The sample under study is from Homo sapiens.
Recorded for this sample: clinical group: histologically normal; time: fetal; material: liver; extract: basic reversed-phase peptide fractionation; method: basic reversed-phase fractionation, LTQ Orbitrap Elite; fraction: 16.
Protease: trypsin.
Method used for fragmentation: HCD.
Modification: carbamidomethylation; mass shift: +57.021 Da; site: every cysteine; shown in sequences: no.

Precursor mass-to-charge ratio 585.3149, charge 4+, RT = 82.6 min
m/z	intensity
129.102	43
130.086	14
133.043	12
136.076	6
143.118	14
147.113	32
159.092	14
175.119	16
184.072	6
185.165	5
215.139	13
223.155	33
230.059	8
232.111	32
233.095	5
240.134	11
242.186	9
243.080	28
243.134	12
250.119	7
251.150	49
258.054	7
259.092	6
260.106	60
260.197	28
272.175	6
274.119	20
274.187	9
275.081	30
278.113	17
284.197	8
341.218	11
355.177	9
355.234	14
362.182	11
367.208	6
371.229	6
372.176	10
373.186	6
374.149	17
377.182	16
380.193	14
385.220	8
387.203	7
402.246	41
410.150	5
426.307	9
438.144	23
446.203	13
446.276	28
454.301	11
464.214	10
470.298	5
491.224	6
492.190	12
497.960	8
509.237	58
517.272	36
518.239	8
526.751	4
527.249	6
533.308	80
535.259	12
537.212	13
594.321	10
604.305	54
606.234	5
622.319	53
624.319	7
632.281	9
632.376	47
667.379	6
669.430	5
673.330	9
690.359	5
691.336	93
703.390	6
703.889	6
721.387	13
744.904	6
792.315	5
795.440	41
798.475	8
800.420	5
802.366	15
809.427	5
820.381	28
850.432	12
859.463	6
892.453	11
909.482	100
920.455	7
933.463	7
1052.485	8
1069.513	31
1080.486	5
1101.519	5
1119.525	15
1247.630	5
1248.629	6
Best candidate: HLEEIVEKLKGELESSDQVR 90%
Mods: none
Calculated mass: 2337.2176 Da
Error: +5.5 ppm
Backbone bonds with an ion: 16 of 19
Protein match: Ribosome-binding protein 1 (RRBP1, Q9P2E9)
Protein positions: 1176-1195
Species: Homo sapiens
Fragment assignments: 691.336 (y6+), 509.237 (b4+), 604.305 (y5+), 622.319 (b5+), 251.150 (b2+), 402.246 (y3+), 517.272 (y4+), 223.155 (a2+), 820.381 (y7+), 175.119 (y1+), 802.366 (y7-H2O+), 1119.525 (y10+), 380.193 (b3+), 721.387 (b6+), 850.432 (b7+), 362.182 (b3-H2O+), 372.176 (internal-LEE), 594.321 (a5+), 673.330 (y6-H2O+), 274.187 (y2+), 385.220 (y3-NH3+), 933.463 (y8+), 624.319 (y11++), 1248.629 (y11+ isotope), 703.889 (b12++ isotope), 491.224 (b4-H2O+), 371.229 (internal-EKL), 703.390 (b12++), 744.904 (y13++), 809.427 (y14++), 1101.519 (y10-H2O+), 800.420 (y14-H2O++), 1247.630 (y11+), 470.298 (internal-IVEK)